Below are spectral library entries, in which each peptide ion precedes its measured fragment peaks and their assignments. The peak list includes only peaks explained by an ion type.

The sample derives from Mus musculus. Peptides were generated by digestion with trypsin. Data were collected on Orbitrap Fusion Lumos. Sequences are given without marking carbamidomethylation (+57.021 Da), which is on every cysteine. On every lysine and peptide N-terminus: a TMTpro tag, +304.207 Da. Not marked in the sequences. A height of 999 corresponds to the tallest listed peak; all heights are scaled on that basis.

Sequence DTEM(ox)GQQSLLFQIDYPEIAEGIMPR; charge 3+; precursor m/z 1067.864
1112.574 | 999 = y10; 1275.637 | 735 = y11; 650.330 | 631 = b3; 1390.663 | 587 = y12; 1179.522 | 507 = b8-H2O
1197.535 | 470 = b8; 982.444 | 466 = b6; 797.365 | 424 = b4; 573.316 | 370 = y5; 1110.503 | 351 = b7
120.080 | 289 = imm F; 1503.747 | 281 = y13; 403.210 | 280 = y3; 779.355 | 278 = b4-H2O; 272.171 | 262 = y2
918.446 | 260 = b6-CH4SO; 227.102 | 260 = PE internal; 886.479 | 209 = y8; 773.395 | 207 = y7; 854.386 | 189 = b5
136.075 | 187 = imm Y; 255.144 | 183 = y2-NH3; 420.240 | 180 = b1; 276.133 | 178 = FQ internal; 305.213 | 176 = whole tag
175.118 | 162 = y1; 340.186 | 143 = PEI internal; 1778.872 | 135 = y15; 702.359 | 128 = y6; 1310.618 | 115 = b9
1015.522 | 111 = y9; 1631.803 | 103 = y14; 186.087 | 101 = GQ internal; 521.288 | 99 = b2; 733.366 | 85 = b4-CH4SO
199.107 | 83 = PE-CO internal; 1614.784 | 81 = y14-NH3; 1046.505 | 80 = b7-CH4SO; 1246.621 | 75 = b9-CH4SO; 258.106 | 74 = AEG internal
201.123 | 74 = SL internal; 411.222 | 73 = PEIA internal; 386.185 | 72 = y3-NH3
ID confidence: very high

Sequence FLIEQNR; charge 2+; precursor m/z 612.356
1223.704 | 999 = prec; 175.119 | 784 = y1; 305.214 | 751 = whole tag; 565.365 | 646 = b2; 417.220 | 560 = y3
452.282 | 551 = b1; 120.080 | 396 = imm F; 678.450 | 376 = b3; 272.135 | 286 = y2-NH3; 807.491 | 268 = b4
158.092 | 258 = y1-NH3; 772.429 | 203 = y6; 424.287 | 161 = a1; 400.193 | 132 = y3-NH3; 659.345 | 110 = y5
546.263 | 110 = y4; 289.161 | 107 = y2
ID confidence: very high

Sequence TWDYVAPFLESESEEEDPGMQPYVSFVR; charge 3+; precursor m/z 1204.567
1280.641 | 999 = y11; 1040.534 | 714 = b6; 867.469 | 707 = y7; 707.366 | 668 = b3; 870.429 | 565 = b4
969.497 | 558 = b5; 508.286 | 250 = y4; 245.127 | 209 = PF internal; 995.528 | 188 = y8; 175.118 | 160 = y1
217.133 | 153 = PF-CO internal; 414.179 | 149 = PGMQ internal; 842.434 | 128 = a4; 406.261 | 117 = b1; 1183.589 | 108 = y10
136.075 | 103 = imm Y; 487.253 | 102 = PFLE internal; 155.081 | 98 = PG internal; 358.211 | 95 = PFL internal; 261.122 | 90 = PY internal
941.502 | 86 = a5; 120.080 | 70 = imm F; 217.081 | 69 = ES internal; 978.505 | 69 = y8-NH3; 850.444 | 69 = y7-NH3
1126.566 | 68 = y9; 1395.669 | 64 = y12; 233.127 | 64 = PY-CO internal; 1263.619 | 63 = y11-NH3; 305.213 | 63 = whole tag
286.121 | 62 = PGM internal; 592.340 | 59 = b2; 607.356 | 55 = y5; 360.191 | 54 = PYV internal; 1284.653 | 53 = b8
199.070 | 48 = ES-H2O internal; 316.165 | 48 = APF internal; 243.133 | 46 = LE internal; 213.086 | 44 = DP internal; 594.290 | 35 = PYVSF internal
189.086 | 35 = ES-CO internal; 421.254 | 34 = y3; 274.186 | 34 = y2; 328.113 | 34 = ESE-H2O internal; 158.092 | 30 = y1-NH3
1653.754 | 29 = y14; 235.107 | 29 = SF internal; 977.517 | 28 = y8-H2O; 693.360 | 28 = PYVSFV internal; 346.123 | 27 = ESE internal
ID confidence: very high

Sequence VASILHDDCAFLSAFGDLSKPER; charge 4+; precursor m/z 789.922
562.351 | 999 = b3; 675.434 | 959 = b4; 1510.811 | 753 = y11; 110.071 | 702 = imm H; 1033.630 | 616 = y6
1386.697 | 584 = b10; 1155.630 | 554 = b8; 475.319 | 464 = b2; 1315.659 | 460 = b9; 1623.898 | 413 = y12
1287.665 | 398 = a9; 404.282 | 335 = b1; 1533.765 | 320 = b11; 1040.603 | 316 = b7; 1352.743 | 312 = y9
1770.966 | 287 = y13; 657.424 | 284 = b4-H2O; 401.214 | 258 = y3; 120.080 | 248 = imm F; 2232.082 | 234 = y17
1205.675 | 215 = y8; 305.214 | 213 = whole tag; 647.440 | 204 = a4; 253.092 | 196 = HD internal; 544.340 | 165 = b3-H2O
1001.518 | 141 = y15++; 175.118 | 135 = y1; 1505.770 | 131 = a11; 3156.644 | 123 = prec; 2369.145 | 123 = y18
368.119 | 122 = HDD internal; 376.288 | 109 = a1; 1423.785 | 106 = y10; 925.577 | 101 = b6
ID confidence: very high

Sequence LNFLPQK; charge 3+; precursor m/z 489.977
532.340 | 999 = b2; 676.430 | 640 = y3; 679.408 | 626 = b3; 451.319 | 450 = y1; 651.414 | 439 = a3
120.080 | 410 = imm F; 418.298 | 267 = b1; 579.377 | 210 = y2; 562.351 | 145 = y2-NH3; 305.214 | 139 = whole tag
504.346 | 78 = a2; 390.303 | 76 = a1; 659.404 | 59 = y3-NH3; 561.367 | 55 = y2-H2O; 792.492 | 55 = b4
226.118 | 51 = PQ internal; 764.497 | 39 = a4; 198.123 | 23 = PQ-CO internal; 661.399 | 12 = b3-H2O; 290.192 | 12 = y2++
ID confidence: very high